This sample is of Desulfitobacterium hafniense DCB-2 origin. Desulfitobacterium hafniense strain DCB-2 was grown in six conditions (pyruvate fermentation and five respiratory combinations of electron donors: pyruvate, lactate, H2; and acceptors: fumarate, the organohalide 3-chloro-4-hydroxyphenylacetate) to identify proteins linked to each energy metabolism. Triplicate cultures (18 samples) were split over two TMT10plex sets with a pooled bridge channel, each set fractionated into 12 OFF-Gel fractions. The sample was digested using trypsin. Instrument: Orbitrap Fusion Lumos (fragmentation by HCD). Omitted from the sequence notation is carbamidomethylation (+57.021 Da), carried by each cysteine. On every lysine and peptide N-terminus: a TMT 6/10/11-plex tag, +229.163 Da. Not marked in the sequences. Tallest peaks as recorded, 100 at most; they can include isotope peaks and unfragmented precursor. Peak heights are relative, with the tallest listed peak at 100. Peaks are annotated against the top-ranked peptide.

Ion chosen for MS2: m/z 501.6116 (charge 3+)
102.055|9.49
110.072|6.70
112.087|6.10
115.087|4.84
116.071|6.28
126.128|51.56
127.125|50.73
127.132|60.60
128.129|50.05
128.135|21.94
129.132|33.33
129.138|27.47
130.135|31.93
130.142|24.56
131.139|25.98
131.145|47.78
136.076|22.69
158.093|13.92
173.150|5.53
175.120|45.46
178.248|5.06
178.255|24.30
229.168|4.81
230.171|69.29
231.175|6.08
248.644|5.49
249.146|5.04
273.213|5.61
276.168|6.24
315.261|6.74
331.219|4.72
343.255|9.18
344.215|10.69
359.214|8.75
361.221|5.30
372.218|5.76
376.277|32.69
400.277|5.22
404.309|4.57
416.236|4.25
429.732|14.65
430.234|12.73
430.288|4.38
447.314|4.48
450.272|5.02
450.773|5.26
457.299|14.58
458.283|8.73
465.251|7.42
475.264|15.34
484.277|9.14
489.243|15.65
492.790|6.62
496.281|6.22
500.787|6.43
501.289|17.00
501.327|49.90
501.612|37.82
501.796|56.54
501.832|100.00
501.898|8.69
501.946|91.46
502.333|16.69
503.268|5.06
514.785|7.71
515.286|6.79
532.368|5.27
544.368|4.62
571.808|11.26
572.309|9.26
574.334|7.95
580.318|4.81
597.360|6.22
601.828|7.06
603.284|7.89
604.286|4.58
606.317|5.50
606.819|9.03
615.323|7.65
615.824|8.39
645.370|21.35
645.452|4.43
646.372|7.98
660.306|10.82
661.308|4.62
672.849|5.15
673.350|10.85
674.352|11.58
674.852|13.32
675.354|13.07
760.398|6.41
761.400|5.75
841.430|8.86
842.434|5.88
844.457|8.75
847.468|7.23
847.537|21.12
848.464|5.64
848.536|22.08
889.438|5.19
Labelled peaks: 175.120 = y1 +R; 361.221 = y3 +SV; 475.264 = y4 +N; 574.334 = y5 +V; 645.370 = y6 +A; 760.398 = y7 +D; 889.438 = y8 +E; 372.218 = b4^2+; 429.732 = b5^2+ +D; 465.251 = b6^2+ +A; 514.785 = b7^2+ +V; 571.808 = b8^2+ +N; 615.323 = b9^2+ +S; 158.093 = y1-NH3; 484.277 = b2-NH3; 597.360 = b3-NH3; 841.430 = b5-NH3; 606.317 = b9-H2O^2+; 501.612 = parent^3+; 102.055 = immonium E; 112.087 = immonium R-NH3; 230.171 = intact tag; 126.128 = tag reporter; 127.125 = tag reporter; 127.132 = tag reporter; 128.129 = tag reporter; 128.135 = tag reporter; 129.132 = tag reporter; 129.138 = tag reporter; 130.135 = tag reporter; 130.142 = tag reporter; 131.139 = tag reporter; 131.145 = tag reporter; 231.175 = intact tag M+1; 430.234 = b5^2+ M+1; 515.286 = b7^2+ M+1; 572.309 = b8^2+ M+1; 615.824 = b9^2+ M+1; 646.372 = y6 M+1; 761.400 = y7 M+1; 842.434 = b5-NH3 M+1
First choice: DRLEDAVNSVR (0.99)
Mods: only the fixed ones; Cleavages seen: 8 of 10; Protein: 60 kDa chaperonin (Dhaf_0719, B8FVZ7); Organism: Desulfitobacterium hafniense; Neutral mass: 1501.813 Da